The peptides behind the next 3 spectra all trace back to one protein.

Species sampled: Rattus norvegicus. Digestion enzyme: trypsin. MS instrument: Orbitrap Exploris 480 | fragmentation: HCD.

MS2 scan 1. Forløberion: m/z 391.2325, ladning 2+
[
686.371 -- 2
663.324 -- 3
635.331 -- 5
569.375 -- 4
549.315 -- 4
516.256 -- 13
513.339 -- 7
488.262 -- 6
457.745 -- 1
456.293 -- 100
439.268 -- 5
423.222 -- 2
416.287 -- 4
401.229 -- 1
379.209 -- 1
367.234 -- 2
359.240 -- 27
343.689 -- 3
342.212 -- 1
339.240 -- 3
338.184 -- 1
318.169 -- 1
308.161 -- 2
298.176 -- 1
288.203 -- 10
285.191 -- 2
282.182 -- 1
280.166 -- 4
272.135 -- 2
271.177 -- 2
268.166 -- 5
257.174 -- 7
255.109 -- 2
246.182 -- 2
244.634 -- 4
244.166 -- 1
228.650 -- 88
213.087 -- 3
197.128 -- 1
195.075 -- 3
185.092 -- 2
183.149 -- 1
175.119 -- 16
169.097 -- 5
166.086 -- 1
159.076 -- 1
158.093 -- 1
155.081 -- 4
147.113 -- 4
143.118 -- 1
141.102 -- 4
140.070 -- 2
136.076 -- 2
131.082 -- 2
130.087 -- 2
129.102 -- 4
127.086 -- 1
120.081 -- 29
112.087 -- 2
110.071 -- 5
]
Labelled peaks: Imm-R-NH3 at 112.087, int PA-CO at 141.102, y1-NH3 at 158.093, int PA at 169.097, y1 at 175.119, a2 at 185.092, b2-H2O at 195.075, b2 at 213.087, y4²⁺ at 228.650, y2-NH3 at 271.177, int LPA at 282.182, y5²⁺ at 285.191, y2 at 288.203, a3 at 298.176, b3-H2O at 308.161, y3-NH3 at 342.212, y3 at 359.240, b4 at 423.222, y4-NH3 at 439.268, y4 at 456.293, y5 at 569.375
Peptide call: [Gln->pyro-Glu]-QTLPAIR
Certainty: 0.95

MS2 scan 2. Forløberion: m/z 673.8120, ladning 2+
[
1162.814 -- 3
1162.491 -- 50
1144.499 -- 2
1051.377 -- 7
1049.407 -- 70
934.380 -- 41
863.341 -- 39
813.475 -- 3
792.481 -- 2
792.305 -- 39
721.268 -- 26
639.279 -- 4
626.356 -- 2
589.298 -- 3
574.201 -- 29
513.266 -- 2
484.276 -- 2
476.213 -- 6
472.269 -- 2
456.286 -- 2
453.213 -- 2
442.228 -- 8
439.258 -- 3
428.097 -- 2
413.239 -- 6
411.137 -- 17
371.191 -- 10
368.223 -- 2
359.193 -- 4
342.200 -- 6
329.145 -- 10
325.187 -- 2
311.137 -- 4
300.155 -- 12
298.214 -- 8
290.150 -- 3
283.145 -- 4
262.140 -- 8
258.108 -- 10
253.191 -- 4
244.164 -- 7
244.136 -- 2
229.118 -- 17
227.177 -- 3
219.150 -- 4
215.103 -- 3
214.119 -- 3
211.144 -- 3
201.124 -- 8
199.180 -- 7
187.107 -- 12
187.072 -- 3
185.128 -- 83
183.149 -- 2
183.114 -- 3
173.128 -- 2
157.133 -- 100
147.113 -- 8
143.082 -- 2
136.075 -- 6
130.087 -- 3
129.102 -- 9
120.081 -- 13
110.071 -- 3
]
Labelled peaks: Imm-F at 120.081, y1-H2O at 129.102, y1-NH3 at 130.087, Imm-Y at 136.075, int AA at 143.082, y1 at 147.113, a2 at 157.133, b2 at 185.128, int DA at 187.072, int LL-CO at 199.180, int LD-CO at 201.124, int AAA at 214.119, int LL at 227.177, int LD at 229.118, int DAA at 258.108, y2 at 262.140, int FY-CO at 283.145, int AAF at 290.150, b3 at 298.214, int LDA at 300.155, int FY at 311.137, int DAAA at 329.145, int LLD at 342.200, int LDAA at 371.191, y3 at 411.137, b4 at 413.239, int YC[Methylthio]D at 428.097, int AAFY at 453.213, b5 at 484.276, y4 at 574.201, b7 at 626.356, y5 at 721.268, y6 at 792.305, y7 at 863.341, y8 at 934.380, y9 at 1049.407, y10 at 1162.491
Peptide call: ALLDAAAFYC[Methylthio]DK
Certainty: 0.99

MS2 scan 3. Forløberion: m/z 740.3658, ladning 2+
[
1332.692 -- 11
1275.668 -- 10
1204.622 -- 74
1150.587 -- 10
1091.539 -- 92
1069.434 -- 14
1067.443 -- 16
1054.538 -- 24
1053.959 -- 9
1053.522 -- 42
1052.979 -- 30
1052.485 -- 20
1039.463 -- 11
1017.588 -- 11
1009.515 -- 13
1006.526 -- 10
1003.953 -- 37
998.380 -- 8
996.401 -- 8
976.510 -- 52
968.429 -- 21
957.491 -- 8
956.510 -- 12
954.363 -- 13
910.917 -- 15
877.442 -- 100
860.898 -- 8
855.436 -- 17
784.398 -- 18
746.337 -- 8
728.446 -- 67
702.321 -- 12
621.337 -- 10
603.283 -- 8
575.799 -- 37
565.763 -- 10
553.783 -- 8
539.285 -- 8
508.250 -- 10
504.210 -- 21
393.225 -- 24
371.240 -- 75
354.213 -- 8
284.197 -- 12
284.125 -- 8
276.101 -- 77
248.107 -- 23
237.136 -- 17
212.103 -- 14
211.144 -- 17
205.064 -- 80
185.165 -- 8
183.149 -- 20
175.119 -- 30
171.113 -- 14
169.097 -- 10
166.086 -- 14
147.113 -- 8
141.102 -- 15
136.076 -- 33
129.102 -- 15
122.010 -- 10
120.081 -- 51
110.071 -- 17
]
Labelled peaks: Imm-F at 120.081, y1 at 175.119, int IP-CO at 183.149, b2 at 205.064, int IP at 211.144, b3-CH4SO at 212.103, a3 at 248.107, b3 at 276.101, y3-NH3 at 354.213, y3 at 371.240, b5 at 504.210, b6-CH4SO at 539.285, b6 at 603.283, y6 at 728.446, y7 at 877.442, y8 at 976.510, b9 at 996.401, y9 at 1091.539, y10 at 1204.622, y11 at 1275.668, y12 at 1332.692
Peptide call: M[Oxidation]GALDVC[Methylthio]PFIPVR
Certainty: 0.99

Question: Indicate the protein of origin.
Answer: Formimidoyltransferase-cyclodeaminase (Ftcd, O88618).

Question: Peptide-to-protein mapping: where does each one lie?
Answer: MGALDVCPFIPVR (85-97), QTLPAIR (136-142), ALLDAAAFYCDK (277-288).

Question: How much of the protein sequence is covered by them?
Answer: 32 of 541 amino acid residues (6%).